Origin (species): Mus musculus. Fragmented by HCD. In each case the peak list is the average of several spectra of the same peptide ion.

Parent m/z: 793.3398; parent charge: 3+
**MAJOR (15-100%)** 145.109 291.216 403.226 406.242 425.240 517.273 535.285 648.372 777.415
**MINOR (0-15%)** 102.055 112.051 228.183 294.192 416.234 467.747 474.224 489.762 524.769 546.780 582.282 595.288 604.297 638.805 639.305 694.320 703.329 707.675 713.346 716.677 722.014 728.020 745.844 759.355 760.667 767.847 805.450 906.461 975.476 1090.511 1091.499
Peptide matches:
1. (itraq4)-K(itraq4)TS(ph)FDENDS(ph)EELEDK(itraq4)	0.80
2. (itraq4)-K(itraq4)T(ph)SFDENDS(ph)EELEDK(itraq4)	0.15
Protein: Eukaryotic translation initiation factor 5B (Eif5b, Q05D44); Location: 106-120
Matched peaks (best match): 102.06 imm E, 145.11 tag ion, 291.22 y1, 294.19 b3-H3PO4++, 406.24 y2, 425.24 b5-H3PO4++, 474.22 b5++, 489.76 b6-H3PO4++, 517.27 y3-H2O, 535.29 y3, 546.78 b7-H3PO4++, 604.30 b8-H3PO4++, 648.37 y4, 777.42 y5, 906.46 y6, 975.48 y7-H3PO4, 1090.51 y8-H3PO4, 1091.50 y8-H3PO4 M+1